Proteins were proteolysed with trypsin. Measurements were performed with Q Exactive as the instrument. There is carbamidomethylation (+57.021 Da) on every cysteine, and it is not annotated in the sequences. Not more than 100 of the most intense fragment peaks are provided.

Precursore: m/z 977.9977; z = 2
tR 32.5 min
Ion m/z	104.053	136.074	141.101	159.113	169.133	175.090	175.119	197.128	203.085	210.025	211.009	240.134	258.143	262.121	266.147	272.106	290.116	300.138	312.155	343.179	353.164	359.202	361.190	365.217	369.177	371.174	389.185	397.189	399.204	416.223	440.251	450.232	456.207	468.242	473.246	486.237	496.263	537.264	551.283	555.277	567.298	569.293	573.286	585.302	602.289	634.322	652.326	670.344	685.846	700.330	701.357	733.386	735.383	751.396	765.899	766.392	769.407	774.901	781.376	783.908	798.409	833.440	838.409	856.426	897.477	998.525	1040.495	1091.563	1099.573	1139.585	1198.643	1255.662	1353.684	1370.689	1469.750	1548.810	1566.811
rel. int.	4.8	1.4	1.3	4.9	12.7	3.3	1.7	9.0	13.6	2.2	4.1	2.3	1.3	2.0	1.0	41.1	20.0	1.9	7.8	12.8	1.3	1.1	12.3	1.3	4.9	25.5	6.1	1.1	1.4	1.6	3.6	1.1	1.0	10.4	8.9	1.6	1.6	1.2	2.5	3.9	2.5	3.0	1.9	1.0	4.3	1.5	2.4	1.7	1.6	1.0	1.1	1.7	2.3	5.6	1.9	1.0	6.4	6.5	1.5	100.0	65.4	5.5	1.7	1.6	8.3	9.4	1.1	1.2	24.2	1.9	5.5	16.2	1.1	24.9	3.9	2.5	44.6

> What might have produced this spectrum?
MASVPVN(+0.98)GVTTVPVEGGPSR
Certainty: almost certain, 99%
Other candidates: none

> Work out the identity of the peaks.
Imm-M 104.053
VP-CO internal 169.133
a2 175.090
y1 175.119
VP internal 197.128
b2 203.085
ASV-H2O internal 240.134
ASV internal 258.143
a3 262.121
b3-H2O 272.106
b3 290.116
PVN(+0.98) internal 312.155
y3 359.202
a4 361.190
PVN(+0.98)G internal 369.177
b4-H2O 371.174
b4 389.185
y4 416.223
PVN(+0.98)GV internal 468.242
y5 473.246
b5 486.237
PVEGGP internal 537.264
b6-H2O 567.298
PVN(+0.98)GVT internal 569.293
b6 585.302
y6 602.289
y14++ 685.846
b7 700.330
y7 701.357
y15++ 735.383
y16-H2O++ 774.901
y8-NH3 781.376
y16++ 783.908
y8 798.409
y17++ 833.440
b9-H2O 838.409
b9 856.426
y9 897.477
y10 998.525
y11 1099.573
b12-H2O 1139.585
y12 1198.643
y13 1255.662
y14 1370.689
y15 1469.750
y16-H2O 1548.810
y16 1566.811

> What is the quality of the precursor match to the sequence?
The calculated m/z comes out at 977.9988, for an error of -1.1 ppm.